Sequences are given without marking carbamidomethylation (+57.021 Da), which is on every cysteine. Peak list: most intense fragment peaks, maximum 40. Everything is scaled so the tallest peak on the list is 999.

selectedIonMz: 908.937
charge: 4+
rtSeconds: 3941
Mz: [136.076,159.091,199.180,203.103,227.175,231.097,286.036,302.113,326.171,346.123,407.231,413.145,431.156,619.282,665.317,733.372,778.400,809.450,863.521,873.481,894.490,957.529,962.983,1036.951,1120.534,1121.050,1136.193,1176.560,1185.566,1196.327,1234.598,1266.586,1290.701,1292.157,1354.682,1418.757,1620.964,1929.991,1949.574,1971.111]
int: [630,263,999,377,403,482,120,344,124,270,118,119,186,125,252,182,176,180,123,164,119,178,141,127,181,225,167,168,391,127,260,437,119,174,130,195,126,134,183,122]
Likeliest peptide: LLTETEDWLYEEGEDQAKQAYVDKLEELM[Oxidation]K
Assignment confidence: fairly high
Explained intensity: 71%
Backbone bonds with an ion: 8 of 29
Observed mass: 3631.719 Da
Order not shown by the fragments: T3-L9, Y10-E11, E12-E14, D15-Q19, A20-K24, L28-K30
Fragment assignments: 136.076 immonium Y; 159.091 immonium W; 199.180 a2; 203.103 TE-28 internal; 227.175 b2; 231.097 TE internal; 302.113 DW internal; 346.123 TED internal; 407.231 y3; 413.145 EDW-18 internal; 431.156 EDW internal; 665.317 y5; 733.372 y12-17^2; 778.400 y6; 957.529 y8-64; 962.983 y16^2; 1120.534 y19^2; 1136.193 y28^3; 1176.560 y20-17^2; 1234.598 y21-64^2; 1266.586 y21^2; 1354.682 y11; 1418.757 y12-64

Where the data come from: Organism of origin: Homo sapiens. The sample: clinical group: histologically normal; time: fetal; material: ovary; extract: basic reversed-phase peptide fractionation; method: basic reversed-phase fractionation, LTQ Orbitrap Elite; fraction: 24. The sample was digested using trypsin. MS/MS fragmentation: HCD.